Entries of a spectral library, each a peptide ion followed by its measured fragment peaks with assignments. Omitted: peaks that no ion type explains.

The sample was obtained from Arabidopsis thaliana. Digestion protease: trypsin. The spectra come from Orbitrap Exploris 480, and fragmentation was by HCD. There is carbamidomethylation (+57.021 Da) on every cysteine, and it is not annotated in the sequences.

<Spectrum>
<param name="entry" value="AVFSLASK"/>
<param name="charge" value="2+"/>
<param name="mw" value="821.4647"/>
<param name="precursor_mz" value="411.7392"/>
<x>120.0793 129.1004 130.0849 143.1159 147.1102 171.1104 234.1427 305.1787 326.6808 418.2591 505.2923 652.3560</x>
<I>387 180 59 999 89 226 206 182 62 154 216 613</I>
<annotation>"immonium F" "y1-H2O" "y1-NH3" "a2" "y1" "b2" "y2" "y3" "y6^2" "y4" "y5" "y6"</annotation>
</Spectrum>
ID confidence: 0.99

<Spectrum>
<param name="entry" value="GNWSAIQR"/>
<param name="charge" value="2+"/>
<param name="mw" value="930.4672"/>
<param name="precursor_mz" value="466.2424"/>
<x>155.0437 159.0898 172.0696 175.1167 286.1470 303.1743 372.1910 416.2563 487.2912 574.3204 760.3976</x>
<I>161 951 190 310 131 87 79 290 602 999 332</I>
<annotation>"b2-NH3" "immonium W" "b2" "y1" "y2-NH3" "y2" "y6-NH3^2" "y3" "y4" "y5" "y6"</annotation>
</Spectrum>
ID confidence: 0.99